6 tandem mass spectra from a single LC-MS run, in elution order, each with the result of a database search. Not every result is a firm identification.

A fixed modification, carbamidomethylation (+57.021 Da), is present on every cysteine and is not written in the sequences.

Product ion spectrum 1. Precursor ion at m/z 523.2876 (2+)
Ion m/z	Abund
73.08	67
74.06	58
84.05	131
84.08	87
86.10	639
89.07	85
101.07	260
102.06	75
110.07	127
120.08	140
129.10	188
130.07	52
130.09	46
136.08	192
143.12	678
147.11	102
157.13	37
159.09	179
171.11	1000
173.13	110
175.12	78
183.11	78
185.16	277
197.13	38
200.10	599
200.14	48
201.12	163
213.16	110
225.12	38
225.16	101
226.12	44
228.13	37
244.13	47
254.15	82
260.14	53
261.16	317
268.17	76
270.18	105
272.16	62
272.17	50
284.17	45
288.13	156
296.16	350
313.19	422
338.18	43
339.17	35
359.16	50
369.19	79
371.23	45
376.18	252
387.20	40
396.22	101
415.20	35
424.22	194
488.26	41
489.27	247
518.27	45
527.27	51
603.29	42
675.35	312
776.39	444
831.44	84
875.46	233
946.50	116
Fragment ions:
147.11  y1
261.16  y2
376.18  y3
489.27  y4
675.35  y5
338.18  y5(2+)
776.39  y6
875.46  y7
946.50  y8
171.11  b2
270.18  b3
371.23  b4
129.10  y1-18
130.09  y1-17
244.13  y2-17
359.16  y3-17
143.12  a2
173.13  VT-28 internal
183.11  VT-18 internal
201.12  VT internal
254.15  AVT-18 internal
260.14  TW-28 internal
272.16  AVT internal
288.13  TW internal
369.19  VTW-18 internal
387.20  VTW internal
415.20  WID internal
74.06  imm(T)
84.08  imm(K-17)
86.10  imm(L/I)
159.09  imm(W)
Matches:
- VAVTWIDNK, 0.99
Measured neutral mass: 1044.561 Da; Residues the ladder does not order: none

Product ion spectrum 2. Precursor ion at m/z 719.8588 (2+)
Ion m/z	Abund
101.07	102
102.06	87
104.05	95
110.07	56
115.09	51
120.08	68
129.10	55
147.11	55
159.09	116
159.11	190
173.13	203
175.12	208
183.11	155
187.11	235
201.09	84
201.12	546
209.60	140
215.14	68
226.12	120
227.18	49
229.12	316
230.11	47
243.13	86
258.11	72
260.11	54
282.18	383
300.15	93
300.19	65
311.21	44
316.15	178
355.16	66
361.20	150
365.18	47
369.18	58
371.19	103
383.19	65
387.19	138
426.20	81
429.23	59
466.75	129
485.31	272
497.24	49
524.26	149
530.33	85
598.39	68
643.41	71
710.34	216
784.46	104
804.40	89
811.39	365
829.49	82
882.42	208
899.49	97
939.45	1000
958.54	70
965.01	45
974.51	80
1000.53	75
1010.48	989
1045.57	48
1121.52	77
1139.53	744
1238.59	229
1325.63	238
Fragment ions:
175.12  y1
361.20  y2
524.26  y3
710.34  y4
811.39  y5
882.42  y6
939.45  y7
1010.48  y8
1139.53  y9
1238.59  y10
1325.63  y11
201.12  b2
300.19  b3
429.23  b4
497.24  y8-17(2+)
1121.52  y9-18
183.11  b2-18
282.18  b3-18
173.13  a2
159.11  SV-28 internal
187.11  SV internal
201.09  EA internal
229.12  VE internal
230.11  GAT internal
258.11  EAG internal
300.15  VEA internal
316.15  SVE internal
387.19  SVEA internal
102.06  imm(E)
159.09  imm(W)
Matches:
- ISVEAGATWYWR, 0.99
Measured neutral mass: 1437.703 Da; Residues the ladder does not order: none

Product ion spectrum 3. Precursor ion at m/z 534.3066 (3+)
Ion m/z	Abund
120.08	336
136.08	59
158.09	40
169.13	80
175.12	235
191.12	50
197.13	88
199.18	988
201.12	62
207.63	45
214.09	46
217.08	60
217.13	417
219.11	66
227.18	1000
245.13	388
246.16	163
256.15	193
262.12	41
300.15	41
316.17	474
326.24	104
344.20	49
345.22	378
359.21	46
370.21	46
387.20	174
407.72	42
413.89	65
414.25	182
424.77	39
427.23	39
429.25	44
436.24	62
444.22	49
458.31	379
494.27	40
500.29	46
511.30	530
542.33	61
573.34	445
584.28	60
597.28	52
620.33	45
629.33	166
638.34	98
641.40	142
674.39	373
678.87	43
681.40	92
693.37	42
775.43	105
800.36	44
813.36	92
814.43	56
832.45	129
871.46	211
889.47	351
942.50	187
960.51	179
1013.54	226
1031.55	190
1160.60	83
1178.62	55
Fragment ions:
175.12  y1
246.16  y2
345.22  y3
458.31  y4
573.34  y5
674.39  y6
775.43  y7
832.45  y8
889.47  y9
960.51  y10
1031.55  y11
1178.62  y12
638.34  y13(2+)
227.18  b2
326.24  b3
641.40  b6
158.09  y1-17
407.72  y8-18(2+)
871.46  y9-18
436.24  y9-18(2+)
942.50  y10-18
1013.54  y11-18
1160.60  y12-18
629.33  y13-18(2+)
678.87  y14-18(2+)
199.18  a2
169.13  VP-28 internal
191.12  FA-28 internal
197.13  VP internal
217.08  TD internal
217.13  PF-28 internal
219.11  FA internal
245.13  PF internal
316.17  PFA internal
344.20  VPF internal
387.20  PFAA internal
444.22  PFAAG internal
120.08  imm(F)
Matches:
- LIVPFAAGGTTDIVAR, 0.99
Measured neutral mass: 1599.898 Da; Residues the ladder does not order: none

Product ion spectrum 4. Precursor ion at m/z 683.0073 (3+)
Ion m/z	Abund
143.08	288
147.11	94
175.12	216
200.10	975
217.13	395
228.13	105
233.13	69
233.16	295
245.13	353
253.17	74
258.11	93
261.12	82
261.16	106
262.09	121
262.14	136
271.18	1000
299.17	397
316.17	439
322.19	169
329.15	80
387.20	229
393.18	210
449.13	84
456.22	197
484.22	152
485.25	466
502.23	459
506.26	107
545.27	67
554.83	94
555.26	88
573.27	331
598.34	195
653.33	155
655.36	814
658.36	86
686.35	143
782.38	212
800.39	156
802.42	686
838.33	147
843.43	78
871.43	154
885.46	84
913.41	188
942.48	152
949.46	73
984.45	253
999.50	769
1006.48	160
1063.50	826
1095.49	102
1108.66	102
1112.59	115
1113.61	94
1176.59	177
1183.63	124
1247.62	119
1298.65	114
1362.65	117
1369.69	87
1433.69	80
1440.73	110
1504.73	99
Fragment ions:
175.12  y1
322.19  y2
485.25  y3
598.34  y4
655.36  y5
802.42  y6
949.46  y7
1006.48  y8
1063.50  y9
1176.59  y10
1247.62  y11
1362.65  y12
1433.69  y13
1504.73  y14
143.08  b2
200.10  b3
299.17  b4
800.39  b9
871.43  b10
885.46  y7-64
942.48  y8-64
999.50  y9-64
1112.59  y10-64
1183.63  y11-64
1298.65  y12-64
1369.69  y13-64
1440.73  y14-64
782.38  b9-18
271.18  a4
843.43  a10
217.13  PF-28 internal
228.13  AGV internal
245.13  PF internal
258.11  AAD internal
262.09  GGM[Oxidation] internal
316.17  PFA internal
329.15  AADA internal
387.20  PFAA internal
502.23  PFAAD internal
573.27  PFAADA internal
Matches:
- AAGVPFAADAIGGM[Oxidation]FGIYFR, 0.99
Measured neutral mass: 2046.000 Da; Residues the ladder does not order: P5-F6

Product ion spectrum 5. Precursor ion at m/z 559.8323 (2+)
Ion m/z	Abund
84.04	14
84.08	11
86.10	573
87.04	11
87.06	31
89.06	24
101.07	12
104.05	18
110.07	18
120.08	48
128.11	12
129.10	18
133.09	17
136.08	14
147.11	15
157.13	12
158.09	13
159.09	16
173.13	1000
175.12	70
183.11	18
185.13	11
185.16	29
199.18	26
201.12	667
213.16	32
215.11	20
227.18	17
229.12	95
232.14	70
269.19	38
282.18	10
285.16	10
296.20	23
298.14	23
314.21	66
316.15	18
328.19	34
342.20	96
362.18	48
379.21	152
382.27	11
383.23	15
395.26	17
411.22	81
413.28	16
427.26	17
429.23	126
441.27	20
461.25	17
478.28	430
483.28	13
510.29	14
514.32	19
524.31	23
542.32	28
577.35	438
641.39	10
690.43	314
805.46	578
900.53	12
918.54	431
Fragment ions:
175.12  y1
805.46  y6
918.54  y7
201.12  b2
314.21  b3
158.09  y1-17
900.53  y7-18
183.11  b2-18
296.20  b3-18
173.13  a2
199.18  LI-28 internal
227.18  LI internal
84.04  imm(E-18)
84.08  imm(K-17)
86.10  imm(L/I)
136.08  imm(Y)
Matches:
- LSLIEYPKR, 0.80
- anything else, 0.20
Measured neutral mass: 1117.650 Da

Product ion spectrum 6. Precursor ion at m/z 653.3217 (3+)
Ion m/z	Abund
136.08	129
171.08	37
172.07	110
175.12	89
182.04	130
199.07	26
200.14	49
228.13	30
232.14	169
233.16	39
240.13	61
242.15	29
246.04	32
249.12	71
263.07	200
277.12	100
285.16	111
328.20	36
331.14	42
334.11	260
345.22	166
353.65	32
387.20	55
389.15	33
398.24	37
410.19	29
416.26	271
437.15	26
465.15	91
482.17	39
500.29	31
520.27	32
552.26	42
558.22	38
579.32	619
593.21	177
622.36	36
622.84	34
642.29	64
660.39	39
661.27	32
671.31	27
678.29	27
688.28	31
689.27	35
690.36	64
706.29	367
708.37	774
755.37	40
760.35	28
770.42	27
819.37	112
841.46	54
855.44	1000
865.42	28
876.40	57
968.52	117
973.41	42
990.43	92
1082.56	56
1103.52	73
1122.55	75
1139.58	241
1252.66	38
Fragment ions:
175.12  y1
232.14  y2
345.22  y3
416.26  y4
579.32  y5
708.37  y6
855.44  y7
968.52  y8
1082.56  y9
1139.58  y10
1252.66  y11
263.07  b2
334.11  b3
465.15  b4
593.21  b5
706.29  b6
819.37  b7
876.40  b8
990.43  b9
1103.52  b10
328.20  y3-17
690.36  y6-18
1122.55  y10-17
199.07  b2-64
642.29  b6-64
688.28  b6-18
689.27  b6-17
755.37  b7-64
973.41  b9-17
437.15  a4
678.29  a6
172.07  GN internal
200.14  NL-28 internal
228.13  NL internal
242.15  QL internal
249.12  FE-28 internal
277.12  FE internal
285.16  LGN internal
331.14  AMQ internal
398.24  LLGN internal
136.08  imm(Y)
Matches:
- DM[Oxidation]AMQLLGNLFEYALGR, 0.99
Measured neutral mass: 1956.943 Da; Residues the ladder does not order: D1-M2

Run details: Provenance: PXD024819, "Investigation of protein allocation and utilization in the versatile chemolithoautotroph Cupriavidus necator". The sample was obtained from Cupriavidus necator H16. The proteins had been digested by trypsin. Instrument and fragmentation method: Q Exactive HF, HCD.